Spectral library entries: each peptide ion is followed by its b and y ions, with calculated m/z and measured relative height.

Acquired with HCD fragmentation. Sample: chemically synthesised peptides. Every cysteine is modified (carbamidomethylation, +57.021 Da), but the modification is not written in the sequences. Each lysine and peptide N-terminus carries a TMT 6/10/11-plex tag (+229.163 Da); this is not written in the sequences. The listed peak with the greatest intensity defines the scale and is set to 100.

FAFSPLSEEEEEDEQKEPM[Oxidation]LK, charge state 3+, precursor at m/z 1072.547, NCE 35
> MZ 376.276 rel_int 61 ion y1
> MZ 377.239 rel_int 74 ion b1
> MZ 448.276 rel_int 89 ion b2
> MZ 489.360 rel_int 28 ion y2
> MZ 595.344 rel_int 83 ion b3
> MZ 636.395 rel_int 2 ion y3
> MZ 674.407 rel_int 4 ion y7²⁺
> MZ 682.376 rel_int 100 ion b4
> MZ 733.448 rel_int 30 ion y4
> MZ 738.928 rel_int 11 ion y8²⁺
> MZ 779.429 rel_int 4 ion b5
> MZ 796.442 rel_int 4 ion y9²⁺
> MZ 862.491 rel_int 9 ion y5
> MZ 892.513 rel_int 30 ion b6
> MZ 925.484 rel_int 2 ion y11²⁺
> MZ 979.545 rel_int 17 ion b7
> MZ 1108.588 rel_int 17 ion b8
> MZ 1162.564 rel_int 7 ion y15²⁺
> MZ 1177.576 rel_int 20 ion b16²⁺
> MZ 1237.630 rel_int 22 ion b9
> MZ 1242.097 rel_int 39 ion b17²⁺
> MZ 1267.633 rel_int 9 ion y17²⁺
> MZ 1290.623 rel_int 4 ion b18²⁺
> MZ 1311.149 rel_int 4 ion y18²⁺
> MZ 1366.673 rel_int 13 ion b10
> MZ 1384.683 rel_int 4 ion y19²⁺
> MZ 1420.202 rel_int 7 ion y20²⁺
> MZ 1420.683 rel_int 7 ion b20²⁺
> MZ 1495.715 rel_int 11 ion b11
> MZ 1624.758 rel_int 7 ion b12
> MZ 1739.785 rel_int 24 ion b13
> MZ 1868.828 rel_int 9 ion b14
> MZ 1996.886 rel_int 4 ion b15

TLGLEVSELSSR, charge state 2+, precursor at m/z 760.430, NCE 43
> MZ 175.119 rel_int 76 ion y1
> MZ 262.151 rel_int 22 ion y2
> MZ 331.218 rel_int 100 ion b1
> MZ 349.183 rel_int 19 ion y3
> MZ 444.302 rel_int 30 ion b2
> MZ 462.267 rel_int 55 ion y4
> MZ 501.323 rel_int 68 ion b3
> MZ 591.310 rel_int 6 ion y5
> MZ 614.407 rel_int 58 ion b4
> MZ 678.342 rel_int 14 ion y6
> MZ 743.450 rel_int 95 ion b5
> MZ 777.410 rel_int 33 ion y7
> MZ 842.518 rel_int 20 ion b6
> MZ 906.453 rel_int 9 ion y8
> MZ 929.551 rel_int 16 ion b7
> MZ 1019.537 rel_int 4 ion y9
> MZ 1058.593 rel_int 13 ion b8
> MZ 1076.558 rel_int 17 ion y10
> MZ 1171.677 rel_int 3 ion b9
> MZ 1189.642 rel_int 11 ion y11
> MZ 1345.741 rel_int 5 ion b11

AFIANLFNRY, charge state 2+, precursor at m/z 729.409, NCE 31
> MZ 452.225 rel_int 9 ion y3
> MZ 561.360 rel_int 45 ion b3
> MZ 599.294 rel_int 15 ion y4
> MZ 632.397 rel_int 35 ion b4
> MZ 638.872 rel_int 93 ion b9²⁺
> MZ 712.378 rel_int 33 ion y5
> MZ 746.440 rel_int 100 ion b5
> MZ 826.421 rel_int 22 ion y6
> MZ 859.524 rel_int 78 ion b6
> MZ 897.458 rel_int 37 ion y7
> MZ 1006.592 rel_int 30 ion b7
> MZ 1120.635 rel_int 22 ion b8

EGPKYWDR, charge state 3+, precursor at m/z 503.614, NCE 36
> MZ 175.119 rel_int 100 ion y1
> MZ 290.146 rel_int 3 ion y2
> MZ 359.213 rel_int 15 ion b1
> MZ 416.234 rel_int 8 ion b2
> MZ 435.776 rel_int 37 ion b4²⁺
> MZ 476.225 rel_int 3 ion y3
> MZ 498.777 rel_int 1 ion y5²⁺
> MZ 517.308 rel_int 39 ion b5²⁺
> MZ 547.303 rel_int 6 ion y6²⁺
> MZ 575.814 rel_int 33 ion y7²⁺
> MZ 610.347 rel_int 12 ion b6²⁺
> MZ 639.289 rel_int 4 ion y4
> MZ 667.861 rel_int 96 ion b7²⁺

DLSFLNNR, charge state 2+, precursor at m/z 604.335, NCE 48
> MZ 175.119 rel_int 74 ion y1
> MZ 289.162 rel_int 14 ion y2
> MZ 345.197 rel_int 100 ion b1
> MZ 403.205 rel_int 10 ion y3
> MZ 458.281 rel_int 33 ion b2
> MZ 516.289 rel_int 6 ion y4
> MZ 545.313 rel_int 71 ion b3
> MZ 663.357 rel_int 4 ion y5
> MZ 692.382 rel_int 25 ion b4
> MZ 750.389 rel_int 5 ion y6
> MZ 805.466 rel_int 4 ion b5
> MZ 863.473 rel_int 16 ion y7
> MZ 919.509 rel_int 2 ion b6
> MZ 1033.552 rel_int 2 ion b7

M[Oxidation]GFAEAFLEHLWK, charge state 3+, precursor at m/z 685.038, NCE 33
> MZ 376.276 rel_int 31 ion y1
> MZ 377.206 rel_int 2 ion b1
> MZ 406.753 rel_int 36 ion y4²⁺
> MZ 471.274 rel_int 7 ion y5²⁺
> MZ 527.816 rel_int 5 ion y6²⁺
> MZ 562.355 rel_int 100 ion y2
> MZ 581.295 rel_int 1 ion b3
> MZ 601.350 rel_int 3 ion y7²⁺
> MZ 636.869 rel_int 5 ion y8²⁺
> MZ 652.333 rel_int 3 ion b4
> MZ 675.439 rel_int 55 ion y3
> MZ 689.837 rel_int 40 ion b10²⁺
> MZ 701.390 rel_int 2 ion y9²⁺
> MZ 746.379 rel_int 18 ion b11²⁺
> MZ 781.375 rel_int 7 ion b5
> MZ 812.498 rel_int 16 ion y4
> MZ 838.954 rel_int 4 ion y12²⁺
> MZ 852.412 rel_int 16 ion b6
> MZ 941.541 rel_int 9 ion y5
> MZ 999.481 rel_int 14 ion b7
> MZ 1054.625 rel_int 3 ion y6
> MZ 1112.565 rel_int 5 ion b8
> MZ 1241.607 rel_int 15 ion b9

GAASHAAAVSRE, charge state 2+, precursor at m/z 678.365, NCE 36
> MZ 287.192 rel_int 15 ion b1
> MZ 358.229 rel_int 29 ion b2
> MZ 362.701 rel_int 47 ion b6²⁺
> MZ 398.219 rel_int 61 ion b7²⁺
> MZ 429.266 rel_int 20 ion b3
> MZ 433.738 rel_int 100 ion b8²⁺
> MZ 483.272 rel_int 22 ion b9²⁺
> MZ 516.298 rel_int 17 ion b4
> MZ 604.839 rel_int 33 ion b11²⁺
> MZ 632.336 rel_int 14 ion y6
> MZ 653.357 rel_int 17 ion b5
> MZ 703.373 rel_int 16 ion y7
> MZ 724.394 rel_int 18 ion b6
> MZ 795.431 rel_int 21 ion b7
> MZ 840.432 rel_int 16 ion y8
> MZ 866.468 rel_int 26 ion b8
> MZ 927.464 rel_int 25 ion y9
> MZ 1069.538 rel_int 16 ion y11

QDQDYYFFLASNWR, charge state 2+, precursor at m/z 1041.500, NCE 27
> MZ 175.119 rel_int 25 ion y1
> MZ 358.229 rel_int 38 ion b1
> MZ 361.198 rel_int 8 ion y2
> MZ 473.256 rel_int 100 ion b2
> MZ 475.241 rel_int 6 ion y3
> MZ 562.273 rel_int 16 ion y4
> MZ 601.314 rel_int 14 ion b3
> MZ 633.310 rel_int 15 ion y5
> MZ 716.341 rel_int 96 ion b4
> MZ 746.394 rel_int 14 ion y6
> MZ 879.405 rel_int 20 ion b5
> MZ 893.463 rel_int 13 ion y7
> MZ 1189.536 rel_int 16 ion b7
> MZ 1203.595 rel_int 10 ion y9
> MZ 1336.605 rel_int 11 ion b8
> MZ 1366.658 rel_int 40 ion y10
> MZ 1449.689 rel_int 10 ion b9
> MZ 1481.685 rel_int 4 ion y11
> MZ 1520.726 rel_int 5 ion b10
> MZ 1609.743 rel_int 16 ion y12
> MZ 1724.770 rel_int 6 ion y13

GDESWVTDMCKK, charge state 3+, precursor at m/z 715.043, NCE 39
> MZ 287.192 rel_int 12 ion b1
> MZ 367.270 rel_int 5 ion y2²⁺
> MZ 376.276 rel_int 63 ion y1
> MZ 402.219 rel_int 77 ion b2
> MZ 447.286 rel_int 10 ion y3²⁺
> MZ 512.806 rel_int 100 ion y4²⁺
> MZ 531.261 rel_int 47 ion b3
> MZ 570.320 rel_int 9 ion y5²⁺
> MZ 618.293 rel_int 64 ion b4
> MZ 620.843 rel_int 14 ion y6²⁺
> MZ 670.378 rel_int 11 ion y7²⁺
> MZ 733.534 rel_int 10 ion y2
> MZ 763.417 rel_int 5 ion y8²⁺
> MZ 804.373 rel_int 51 ion b5
> MZ 806.933 rel_int 14 ion y9²⁺
> MZ 871.455 rel_int 9 ion y10²⁺
> MZ 903.441 rel_int 29 ion b6
> MZ 1004.489 rel_int 5 ion b7
> MZ 1024.605 rel_int 12 ion y4
> MZ 1119.516 rel_int 37 ion b8
> MZ 1139.632 rel_int 9 ion y5
> MZ 1240.679 rel_int 10 ion y6
> MZ 1339.748 rel_int 4 ion y7